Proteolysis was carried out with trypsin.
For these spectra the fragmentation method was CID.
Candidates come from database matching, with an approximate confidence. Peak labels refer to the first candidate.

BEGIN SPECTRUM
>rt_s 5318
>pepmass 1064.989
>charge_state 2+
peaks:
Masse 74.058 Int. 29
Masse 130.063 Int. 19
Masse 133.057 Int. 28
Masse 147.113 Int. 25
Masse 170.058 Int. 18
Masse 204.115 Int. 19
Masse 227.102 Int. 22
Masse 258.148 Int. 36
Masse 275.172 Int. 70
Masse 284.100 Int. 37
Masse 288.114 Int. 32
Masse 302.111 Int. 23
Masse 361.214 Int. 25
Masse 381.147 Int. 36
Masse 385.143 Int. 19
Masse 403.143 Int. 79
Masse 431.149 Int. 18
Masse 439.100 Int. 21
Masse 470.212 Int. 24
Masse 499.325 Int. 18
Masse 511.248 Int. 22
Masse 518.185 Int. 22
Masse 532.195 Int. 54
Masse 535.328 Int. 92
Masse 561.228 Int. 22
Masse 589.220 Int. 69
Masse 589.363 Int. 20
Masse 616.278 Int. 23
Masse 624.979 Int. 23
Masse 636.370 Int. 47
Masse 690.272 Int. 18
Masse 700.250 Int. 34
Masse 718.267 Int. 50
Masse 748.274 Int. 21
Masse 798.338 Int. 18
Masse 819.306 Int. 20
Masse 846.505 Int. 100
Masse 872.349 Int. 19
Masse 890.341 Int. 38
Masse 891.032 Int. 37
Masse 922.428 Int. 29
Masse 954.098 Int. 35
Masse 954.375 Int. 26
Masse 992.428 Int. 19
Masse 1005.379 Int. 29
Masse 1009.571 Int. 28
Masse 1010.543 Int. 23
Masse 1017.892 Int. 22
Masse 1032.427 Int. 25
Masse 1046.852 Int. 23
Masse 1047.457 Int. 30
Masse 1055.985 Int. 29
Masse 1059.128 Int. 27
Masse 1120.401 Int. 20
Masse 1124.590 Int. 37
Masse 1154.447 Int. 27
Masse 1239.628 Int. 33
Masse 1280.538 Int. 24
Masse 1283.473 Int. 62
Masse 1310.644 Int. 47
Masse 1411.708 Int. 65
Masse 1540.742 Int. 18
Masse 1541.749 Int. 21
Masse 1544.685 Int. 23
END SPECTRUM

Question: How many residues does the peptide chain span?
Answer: 18 residues.

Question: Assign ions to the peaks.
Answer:
mz,ion
147.113,y(1)
275.172,y(2)
535.328,y(4)
636.370,y(5)
846.505,y(7)
1009.571,y(8)
1124.590,y(9)
1239.628,y(10)
1310.644,y(11)
1411.708,y(12)
1540.742,y(13)
288.114,b(3)
403.143,b(4)
589.220,b(5)
718.267,b(6)
819.306,b(7)
890.341,b(8)
1005.379,b(9)
1120.401,b(10)
1283.473,b(11)
258.148,y(2)-NH3
385.143,b(4)-H2O
700.250,b(6)-H2O
872.349,b(8)-H2O
561.228,a(5)
690.272,a(6)
1055.985,precursor-H2O 2+
302.111,internal DW
1541.749,y(13) isotope

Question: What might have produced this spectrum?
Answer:
* TADDWETADDYPLTFIQK [very strong]

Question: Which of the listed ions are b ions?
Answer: b3, b4, b5, b6, b7, b8, b9, b10 and b11.

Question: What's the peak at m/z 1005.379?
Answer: The peak at m/z 1005.379 is the ion b(9), which here means the first 9 residues (TADDWETAD), charge 1+.

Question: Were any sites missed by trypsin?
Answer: Missed sites: 0.